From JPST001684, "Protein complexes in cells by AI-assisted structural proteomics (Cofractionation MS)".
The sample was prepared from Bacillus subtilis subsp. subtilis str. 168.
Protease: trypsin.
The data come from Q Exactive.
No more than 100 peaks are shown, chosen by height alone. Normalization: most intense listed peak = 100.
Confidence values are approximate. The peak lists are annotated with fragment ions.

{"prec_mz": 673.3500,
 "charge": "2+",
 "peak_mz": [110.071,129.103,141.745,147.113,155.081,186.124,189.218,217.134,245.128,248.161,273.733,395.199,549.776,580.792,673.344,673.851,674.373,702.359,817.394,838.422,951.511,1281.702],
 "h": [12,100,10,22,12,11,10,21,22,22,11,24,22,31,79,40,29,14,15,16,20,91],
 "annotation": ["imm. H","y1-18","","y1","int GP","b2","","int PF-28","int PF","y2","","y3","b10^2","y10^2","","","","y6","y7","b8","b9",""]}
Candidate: KGPFVDGHLM[Oxidation]TK
Reliability: confident
PTMs: oxidation on M10; Calculated mass: 1344.6860 Da; Precursor error: -0.4 ppm; Intensity explained: 57%; Cleavages seen: 7 of 11; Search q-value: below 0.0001; Protein: Small ribosomal subunit protein uS19 (rpsS, P21476); Protein's organism: Bacillus subtilis; Measured neutral mass: 1344.685 Da; Order not fixed by the main ion series: K1-G2, P3-V5, G7-H8